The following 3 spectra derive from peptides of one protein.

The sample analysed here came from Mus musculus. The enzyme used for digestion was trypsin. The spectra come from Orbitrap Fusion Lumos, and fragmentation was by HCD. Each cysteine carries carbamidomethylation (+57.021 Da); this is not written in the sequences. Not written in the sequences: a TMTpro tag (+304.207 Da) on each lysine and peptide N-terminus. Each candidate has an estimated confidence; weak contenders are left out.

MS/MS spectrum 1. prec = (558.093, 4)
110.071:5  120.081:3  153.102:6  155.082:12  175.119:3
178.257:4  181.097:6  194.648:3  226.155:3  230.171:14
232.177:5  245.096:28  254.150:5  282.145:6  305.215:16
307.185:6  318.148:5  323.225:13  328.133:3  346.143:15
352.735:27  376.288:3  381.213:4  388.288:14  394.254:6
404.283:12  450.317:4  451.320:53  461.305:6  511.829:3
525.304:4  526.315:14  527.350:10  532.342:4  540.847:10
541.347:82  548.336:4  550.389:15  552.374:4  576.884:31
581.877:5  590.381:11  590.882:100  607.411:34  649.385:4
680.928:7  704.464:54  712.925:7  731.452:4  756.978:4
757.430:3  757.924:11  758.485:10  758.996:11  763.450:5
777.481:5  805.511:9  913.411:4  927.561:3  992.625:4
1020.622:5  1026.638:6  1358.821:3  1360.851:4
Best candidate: VGSTKVPM(ox)TPGVK - secure, 99%
Fragment assignments: y1 (451.32) | y2 (550.39) | y3 (607.41) | y4 (704.46) | y4++ (352.74) | y5 (805.51) | y7++ (525.30) | b1 (404.28) | b2 (461.31) | b3 (548.34) | b4 (649.39) | b5++ (541.35) | b6++ (590.88) | b8++ (712.93) | b9++ (763.45) | y3-NH3 (590.38) | y5-H2O++ (394.25) | b5-H2O++ (532.34) | b6-H2O++ (581.88) | b8-CH4SO (1360.85) | a1 (376.29) | int PG (155.08) | int PM(ox) (245.10) | int PGV (254.15) | int PM(ox)T-H2O (328.13) | int PM(ox)T (346.14) | intact tag (305.22)

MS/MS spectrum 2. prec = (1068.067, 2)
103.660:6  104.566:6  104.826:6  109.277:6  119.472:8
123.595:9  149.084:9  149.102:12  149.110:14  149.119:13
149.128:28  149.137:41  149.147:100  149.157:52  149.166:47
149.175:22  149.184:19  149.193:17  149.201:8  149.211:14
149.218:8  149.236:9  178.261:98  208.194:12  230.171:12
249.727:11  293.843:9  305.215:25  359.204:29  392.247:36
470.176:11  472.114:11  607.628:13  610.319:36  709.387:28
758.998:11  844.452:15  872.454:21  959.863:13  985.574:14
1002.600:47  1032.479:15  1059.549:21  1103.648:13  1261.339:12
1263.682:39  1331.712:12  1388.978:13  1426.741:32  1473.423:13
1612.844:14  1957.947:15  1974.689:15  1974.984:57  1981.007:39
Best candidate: SMSVYCTPNKPSR - secure, 99%
Fragment assignments: y3 (359.20) | y6 (1002.60) | y7 (1103.65) | y8 (1263.68) | y9 (1426.74) | y11 (1612.84) | b1 (392.25) | b3 (610.32) | b4 (709.39) | b5 (872.45) | b6 (1032.48) | y6-NH3 (985.57) | a5 (844.45) | prec-NH3++ (1059.55) | intact tag (305.22)

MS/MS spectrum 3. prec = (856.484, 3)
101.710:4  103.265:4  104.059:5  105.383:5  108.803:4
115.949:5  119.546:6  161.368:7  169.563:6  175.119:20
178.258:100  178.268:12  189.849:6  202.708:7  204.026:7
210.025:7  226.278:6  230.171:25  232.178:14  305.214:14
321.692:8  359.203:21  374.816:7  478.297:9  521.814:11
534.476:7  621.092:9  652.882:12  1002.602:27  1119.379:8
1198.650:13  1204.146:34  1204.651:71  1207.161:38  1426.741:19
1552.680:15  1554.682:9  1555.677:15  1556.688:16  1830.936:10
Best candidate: KSMSVYCTPNKPSR - secure, 99%
Fragment assignments: y1 (175.12) | y3 (359.20) | y6 (1002.60) | y9 (1426.74) | y13 (1830.94) | b3++ (478.30) | b4++ (521.81) | b6++ (652.88) | intact tag (305.21)

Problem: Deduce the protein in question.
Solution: Sarcoplasmic/endoplasmic reticulum calcium ATPase 2 (Atp2a2, O55143).

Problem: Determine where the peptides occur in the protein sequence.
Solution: KSMSVYCTPNKPSR (492-505), SMSVYCTPNKPSR (493-505), VGSTKVPMTPGVK (529-541).

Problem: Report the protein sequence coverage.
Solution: Coverage 3% (27/1044 residues).